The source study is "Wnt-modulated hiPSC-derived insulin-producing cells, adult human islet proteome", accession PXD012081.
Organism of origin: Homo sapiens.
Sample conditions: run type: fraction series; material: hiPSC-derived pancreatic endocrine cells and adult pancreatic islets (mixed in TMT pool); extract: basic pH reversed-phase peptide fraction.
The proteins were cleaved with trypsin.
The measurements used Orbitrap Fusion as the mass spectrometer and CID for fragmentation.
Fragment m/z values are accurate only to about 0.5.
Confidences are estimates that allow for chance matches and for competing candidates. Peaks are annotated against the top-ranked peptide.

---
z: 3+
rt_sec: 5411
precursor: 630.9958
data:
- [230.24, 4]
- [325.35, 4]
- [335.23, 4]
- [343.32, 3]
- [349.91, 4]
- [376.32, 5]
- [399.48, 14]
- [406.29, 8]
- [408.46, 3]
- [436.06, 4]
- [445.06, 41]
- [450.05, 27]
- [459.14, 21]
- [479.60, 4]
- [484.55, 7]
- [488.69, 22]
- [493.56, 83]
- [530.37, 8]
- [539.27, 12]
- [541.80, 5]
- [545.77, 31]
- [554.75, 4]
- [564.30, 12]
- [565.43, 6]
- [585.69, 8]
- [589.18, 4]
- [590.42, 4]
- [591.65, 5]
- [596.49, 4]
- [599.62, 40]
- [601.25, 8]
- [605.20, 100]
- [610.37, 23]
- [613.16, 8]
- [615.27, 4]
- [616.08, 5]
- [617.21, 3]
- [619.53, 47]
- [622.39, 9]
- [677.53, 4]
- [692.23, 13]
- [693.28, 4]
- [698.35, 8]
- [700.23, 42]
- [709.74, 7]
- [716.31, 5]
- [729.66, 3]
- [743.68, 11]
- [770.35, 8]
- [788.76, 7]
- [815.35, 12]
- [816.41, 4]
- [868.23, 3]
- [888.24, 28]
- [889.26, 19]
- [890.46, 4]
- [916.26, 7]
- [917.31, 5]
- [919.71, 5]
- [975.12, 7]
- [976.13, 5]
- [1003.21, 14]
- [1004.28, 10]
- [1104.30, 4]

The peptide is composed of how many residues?
Peptide length = 15 residues.

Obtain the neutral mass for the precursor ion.
Evaluating 3 × (m/z − 1.00728) gives 1889.966 Da.

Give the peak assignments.
y2 +C[+57.0215]R: 335.23
y3 +A: 406.29
y5 +AS: 564.30
y6 +Q: 692.23
y8 +PV: 888.24
y8(2+): 445.06
y9(2+) +S: 488.69
b4: 716.31
b5 +V: 815.35
b11(2+): 700.23
b12(2+) +S: 743.68
b4-H2O: 698.35
a3: 601.25
b7-H2O(2+) or y4: 493.56
b13-H2O(2+) or b13-NH3(2+): 770.35
y5 13C: 565.43
y6 13C: 693.28
b5 13C: 816.41
y8 13C: 889.26

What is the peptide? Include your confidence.
[+229.1629]-NWVSVTSPVQASAC[+57.0215]R (0.99)